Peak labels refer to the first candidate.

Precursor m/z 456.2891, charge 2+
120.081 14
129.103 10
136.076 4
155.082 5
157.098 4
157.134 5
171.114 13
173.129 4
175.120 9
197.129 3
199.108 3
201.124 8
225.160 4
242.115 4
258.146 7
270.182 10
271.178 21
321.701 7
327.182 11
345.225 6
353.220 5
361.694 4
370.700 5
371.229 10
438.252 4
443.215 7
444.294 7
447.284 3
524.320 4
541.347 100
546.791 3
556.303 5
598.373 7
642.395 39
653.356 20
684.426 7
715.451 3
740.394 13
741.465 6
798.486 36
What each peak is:
175.120 y1 +R
345.225 y3 +LG
444.294 y4 +V
541.347 y5 +P
271.178 y5^2
642.395 y6 +T
321.701 y6^2
741.465 y7 +V
798.486 y8 +G
171.114 b2 +LG
270.182 b3 +V
371.229 b4 +T
524.320 y5-17
353.220 b4-18
447.284 prec-18^2
129.103 internal GV-28
157.098 internal GV
173.129 internal VT-28
197.129 internal PV
199.108 internal TP
201.124 internal VT
258.146 internal GVT
Interpretation: LGVTPVLGR
P(correct): 99%
Formula: C41H74N12O11 | Calculated mass: 910.5600 Da | Precursor error: +4.0 ppm | Backbone bonds with an ion: 7 of 8 | Neutral mass: 910.564 Da | Order not shown by the fragments: L7-G8

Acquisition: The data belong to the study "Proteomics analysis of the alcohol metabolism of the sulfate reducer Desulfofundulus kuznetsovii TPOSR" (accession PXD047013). The specimen is from Desulfofundulus sp. TPOSR. Experimental condition: strain: TPOSR (DSM 110707); genome: GCF_011393055.1; material: cells; treatment: lactate (20 mM) as electron donor; time: mid-exponential phase. The enzyme used for digestion was trypsin. Fragmentation was carried out by HCD, with Orbitrap Exploris 480 as the instrument.